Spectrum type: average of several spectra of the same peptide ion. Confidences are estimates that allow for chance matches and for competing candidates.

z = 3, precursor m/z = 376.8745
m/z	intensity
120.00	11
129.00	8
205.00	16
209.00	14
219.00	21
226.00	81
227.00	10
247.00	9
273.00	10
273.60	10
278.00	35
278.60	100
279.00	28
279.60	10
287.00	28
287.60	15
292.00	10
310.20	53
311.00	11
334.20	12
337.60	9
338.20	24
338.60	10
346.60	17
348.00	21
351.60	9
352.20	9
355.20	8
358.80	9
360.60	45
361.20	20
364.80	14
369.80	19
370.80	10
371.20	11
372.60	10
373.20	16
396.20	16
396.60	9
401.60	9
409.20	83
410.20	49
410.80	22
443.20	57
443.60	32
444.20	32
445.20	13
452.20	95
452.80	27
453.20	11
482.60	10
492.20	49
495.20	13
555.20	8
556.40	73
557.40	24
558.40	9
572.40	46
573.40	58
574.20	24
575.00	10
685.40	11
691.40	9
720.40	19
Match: KPFAEFVYK
Reliability: 0.98
Modifications: none | Formula: C57H81N11O13 | Calculated mass: 1127.6015 Da | Explained intensity: 47% | Backbone bonds with an ion: 7 of 8
Fragment matches:
120.00 → imm F
226.00 → b2
278.60 → y4^2
310.20 → y2
355.20 → b3-H2O
360.60 → b6^2
371.20 → precursor-H2O^3
373.20 → b3
409.20 → y3
452.20 → y7^2
492.20 → b8^2
556.40 → y4
557.40 → y4 13C
573.40 → b5
685.40 → y5
720.40 → b6

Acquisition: The biological source of the sample is Danio rerio. Fragmentation method: CID. Fragment masses are of low resolution, good to about 0.5 m/z.